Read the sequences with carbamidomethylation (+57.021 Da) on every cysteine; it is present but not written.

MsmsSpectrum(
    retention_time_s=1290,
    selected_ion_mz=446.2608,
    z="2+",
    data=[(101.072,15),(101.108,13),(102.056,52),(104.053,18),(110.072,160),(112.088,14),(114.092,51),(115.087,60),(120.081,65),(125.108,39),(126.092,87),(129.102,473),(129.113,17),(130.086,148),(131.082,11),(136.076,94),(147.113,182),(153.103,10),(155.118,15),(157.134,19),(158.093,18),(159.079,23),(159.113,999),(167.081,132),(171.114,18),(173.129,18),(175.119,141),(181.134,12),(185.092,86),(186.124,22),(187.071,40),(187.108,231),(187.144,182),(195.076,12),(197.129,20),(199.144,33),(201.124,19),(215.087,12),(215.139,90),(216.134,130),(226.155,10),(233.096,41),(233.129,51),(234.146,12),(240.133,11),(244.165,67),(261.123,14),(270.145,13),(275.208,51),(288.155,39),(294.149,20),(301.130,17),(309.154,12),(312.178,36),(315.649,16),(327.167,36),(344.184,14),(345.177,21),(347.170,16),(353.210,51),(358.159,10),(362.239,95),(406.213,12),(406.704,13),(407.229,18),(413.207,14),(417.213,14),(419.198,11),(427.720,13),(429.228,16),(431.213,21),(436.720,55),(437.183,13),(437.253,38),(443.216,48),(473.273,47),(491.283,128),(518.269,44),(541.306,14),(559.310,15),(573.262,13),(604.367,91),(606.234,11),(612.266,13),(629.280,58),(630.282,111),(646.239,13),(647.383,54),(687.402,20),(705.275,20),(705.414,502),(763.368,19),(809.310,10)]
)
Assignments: 147.113 [y1], 275.208 [y2], 362.239 [y3], 491.283 [y4], 604.367 [y5], 705.414 [y6], 353.210 [y6^2], 187.108 [b2], 288.155 [b3], 129.102 [y1-H2O], 130.086 [y1-NH3], 473.273 [y4-H2O], 687.402 [y6-H2O], 270.145 [b3-H2O], 159.113 [a2], 437.253 [prec-H2O^2], 173.129 [int. VT-CO], 187.144 [int. TL-CO], 197.129 [int. TL-H2O], 201.124 [int. VT], 215.139 [int. TL], 216.134 [int. SK], 327.167 [int. ESK-H2O], 344.184 [int. TLE], 345.177 [int. ESK], 431.213 [int. TLES], 101.108 [imm K], 102.056 [imm E]
Interpretation: SVTLESKK (firm, 99%)
Modifications: none
Intensity explained: 63%
Protein: Small ribosomal subunit protein uS9m (MRPS9, P82933)
Position in protein: 247-254
Species: Homo sapiens
Observed mass: 890.507 Da

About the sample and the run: Sample origin: Homo sapiens. Sample details: run type: fraction series; material: kidney cortex biopsy, pooled; fraction: gel slice 16. Digestion enzyme: trypsin. These spectra were measured on Q Exactive HF.